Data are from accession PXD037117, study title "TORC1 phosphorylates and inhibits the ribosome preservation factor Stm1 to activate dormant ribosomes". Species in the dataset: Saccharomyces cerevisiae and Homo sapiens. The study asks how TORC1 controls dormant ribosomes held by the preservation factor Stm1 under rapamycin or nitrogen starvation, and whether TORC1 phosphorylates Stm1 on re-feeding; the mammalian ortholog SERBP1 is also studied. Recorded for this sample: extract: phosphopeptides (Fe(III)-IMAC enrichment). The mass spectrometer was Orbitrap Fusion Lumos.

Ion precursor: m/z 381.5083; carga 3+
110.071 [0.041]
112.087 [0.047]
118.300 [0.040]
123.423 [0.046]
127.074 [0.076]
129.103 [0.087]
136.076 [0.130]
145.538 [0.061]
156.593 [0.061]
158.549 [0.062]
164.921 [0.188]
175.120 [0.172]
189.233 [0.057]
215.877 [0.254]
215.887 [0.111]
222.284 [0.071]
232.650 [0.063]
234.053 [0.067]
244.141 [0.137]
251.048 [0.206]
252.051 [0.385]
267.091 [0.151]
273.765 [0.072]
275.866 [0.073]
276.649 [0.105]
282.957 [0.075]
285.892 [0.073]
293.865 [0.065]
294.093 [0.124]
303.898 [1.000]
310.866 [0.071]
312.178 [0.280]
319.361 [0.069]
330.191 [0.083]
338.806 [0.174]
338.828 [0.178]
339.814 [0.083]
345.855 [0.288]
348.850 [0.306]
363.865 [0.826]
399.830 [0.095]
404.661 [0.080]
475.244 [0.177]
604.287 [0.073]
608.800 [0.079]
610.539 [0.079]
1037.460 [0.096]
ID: SRS[Phospho]KEYHR
Posterior probability: 0.80
Alternative assignments: S[Phospho]RSKEYHR, probability 0.20
Precursor neutral mass: 1141.503 Da
Peak identities (top candidate): {"y1+": 175.120, "y2+": 312.178, "y2++": 156.593, "y3+": 475.244, "y4+": 604.287, "b2+": 244.141, "prec-H3PO4+++": 348.850, "imm H": 110.071, "imm R-NH3": 112.087, "imm Y": 136.076}